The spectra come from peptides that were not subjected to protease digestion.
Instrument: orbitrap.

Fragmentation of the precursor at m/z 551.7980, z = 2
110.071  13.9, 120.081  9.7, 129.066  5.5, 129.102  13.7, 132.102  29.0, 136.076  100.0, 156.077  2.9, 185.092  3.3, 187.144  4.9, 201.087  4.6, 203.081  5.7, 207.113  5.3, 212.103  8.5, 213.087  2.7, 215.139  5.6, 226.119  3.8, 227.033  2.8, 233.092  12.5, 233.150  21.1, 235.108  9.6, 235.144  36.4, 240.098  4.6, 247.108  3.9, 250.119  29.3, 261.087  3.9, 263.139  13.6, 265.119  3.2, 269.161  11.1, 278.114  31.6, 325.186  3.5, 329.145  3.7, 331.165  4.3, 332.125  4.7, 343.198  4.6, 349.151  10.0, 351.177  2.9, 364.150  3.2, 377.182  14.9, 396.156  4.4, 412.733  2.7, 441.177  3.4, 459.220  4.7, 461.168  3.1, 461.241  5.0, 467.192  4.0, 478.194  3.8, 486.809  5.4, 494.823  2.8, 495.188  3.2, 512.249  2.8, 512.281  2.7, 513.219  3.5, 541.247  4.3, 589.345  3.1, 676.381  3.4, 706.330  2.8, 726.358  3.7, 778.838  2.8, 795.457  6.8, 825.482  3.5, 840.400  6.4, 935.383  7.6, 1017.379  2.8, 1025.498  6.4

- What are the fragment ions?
  110.071	imm. H
132.102	y1
136.076	imm. Y
250.119	a2
261.087	b2-NH3
269.161	y2
278.114	b2
512.281	y4
706.330	b6
825.482	y7

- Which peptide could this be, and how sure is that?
  NYSLIDKHL, 95%

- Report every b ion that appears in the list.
  b2 and b6.

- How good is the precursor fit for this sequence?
  The calculated value is m/z 551.7982, and the resulting error is -0.4 ppm.